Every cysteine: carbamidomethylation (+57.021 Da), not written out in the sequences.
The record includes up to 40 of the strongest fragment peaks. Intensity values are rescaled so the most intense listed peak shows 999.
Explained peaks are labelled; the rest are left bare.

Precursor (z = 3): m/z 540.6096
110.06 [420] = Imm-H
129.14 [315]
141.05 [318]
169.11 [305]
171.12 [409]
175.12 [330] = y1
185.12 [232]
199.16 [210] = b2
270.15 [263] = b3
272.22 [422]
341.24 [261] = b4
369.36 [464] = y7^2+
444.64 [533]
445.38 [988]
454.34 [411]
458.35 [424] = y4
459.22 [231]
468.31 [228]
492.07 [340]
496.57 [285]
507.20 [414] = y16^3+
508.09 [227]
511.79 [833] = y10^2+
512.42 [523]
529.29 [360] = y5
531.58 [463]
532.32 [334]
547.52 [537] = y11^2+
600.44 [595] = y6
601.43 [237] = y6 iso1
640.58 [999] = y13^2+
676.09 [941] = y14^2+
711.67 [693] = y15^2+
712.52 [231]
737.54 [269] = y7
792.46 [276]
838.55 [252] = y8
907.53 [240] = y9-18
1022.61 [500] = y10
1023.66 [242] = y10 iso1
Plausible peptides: {"TPAAGEAPSTHAAPSVR": 0.99}
Formula: C68H110N22O24
Theoretical neutral mass: 1618.8063 Da
Precursor mass error: +0.4 ppm
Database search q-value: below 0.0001
Source protein: Uncharacterized protein (TGME49_293540, A0A125YQW3)
Location: 205-221
Precursor neutral mass: 1618.807 Da

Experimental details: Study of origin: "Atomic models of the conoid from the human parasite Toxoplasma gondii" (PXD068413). Species of origin: Toxoplasma gondii. For digestion, trypsin was used. Instrument for these spectra: Orbitrap Eclipse. The fragment scans are low resolution (about ±0.5 m/z).